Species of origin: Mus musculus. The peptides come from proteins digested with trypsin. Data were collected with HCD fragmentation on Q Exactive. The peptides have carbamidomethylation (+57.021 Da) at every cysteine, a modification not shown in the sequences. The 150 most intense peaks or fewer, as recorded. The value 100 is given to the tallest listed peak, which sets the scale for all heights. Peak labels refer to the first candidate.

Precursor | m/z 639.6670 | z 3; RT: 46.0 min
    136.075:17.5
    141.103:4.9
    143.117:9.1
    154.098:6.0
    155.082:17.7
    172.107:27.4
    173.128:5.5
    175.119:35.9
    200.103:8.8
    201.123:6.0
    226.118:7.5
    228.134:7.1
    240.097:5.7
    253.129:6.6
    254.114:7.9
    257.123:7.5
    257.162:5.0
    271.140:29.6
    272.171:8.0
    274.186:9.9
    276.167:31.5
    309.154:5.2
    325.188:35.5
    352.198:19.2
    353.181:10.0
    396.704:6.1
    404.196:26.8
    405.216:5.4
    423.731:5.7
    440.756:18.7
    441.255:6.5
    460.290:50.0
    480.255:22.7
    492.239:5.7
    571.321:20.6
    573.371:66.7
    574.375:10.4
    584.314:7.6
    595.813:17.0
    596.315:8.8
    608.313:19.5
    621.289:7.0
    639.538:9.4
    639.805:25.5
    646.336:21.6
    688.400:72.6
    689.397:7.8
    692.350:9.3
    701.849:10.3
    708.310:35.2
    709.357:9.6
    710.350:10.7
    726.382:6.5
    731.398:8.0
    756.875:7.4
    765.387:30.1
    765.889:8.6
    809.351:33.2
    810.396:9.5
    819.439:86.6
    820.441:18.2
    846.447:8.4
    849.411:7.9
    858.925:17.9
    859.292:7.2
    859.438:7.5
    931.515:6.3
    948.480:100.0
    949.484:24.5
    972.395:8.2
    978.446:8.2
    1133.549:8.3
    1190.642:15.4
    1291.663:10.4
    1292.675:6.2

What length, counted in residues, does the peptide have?
16 amino acid residues.

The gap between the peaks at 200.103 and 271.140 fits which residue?
The match is alanine (A): gap 71.037, residue mass 71.037.

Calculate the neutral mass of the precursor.
Neutral mass = 3 × (m/z − 1.00728) = 1915.979 Da.

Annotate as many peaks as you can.
172.107	a2
173.128	internal-LS-CO
175.119	y1
200.103	b2
201.123	internal-LS
228.134	internal-VQ
253.129	b3-H2O
254.114	b3-NH3
257.123	internal-QQ
257.162	y2-NH3
271.140	b3
274.186	y2
352.198	b4-H2O
353.181	b4-NH3
460.290	y4
480.255	b5-H2O
573.371	y5
574.375	y5 13C
595.813	y9^2
596.315	y9^2 13C
608.313	b6-H2O
646.336	y10^2
688.400	y6
689.397	y6 13C
701.849	y11-NH3^2
709.357	b7-H2O
710.350	b7-NH3
765.387	y12-H2O^2
765.889	y12-H2O^2 13C
819.439	y7
820.441	y7 13C
948.480	y8
949.484	y8 13C
1291.663	y10
1292.675	y10 13C

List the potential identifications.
{"QAAVQQTK[GG]EMDLSVVR": "99%"}

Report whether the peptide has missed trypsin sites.
Zero.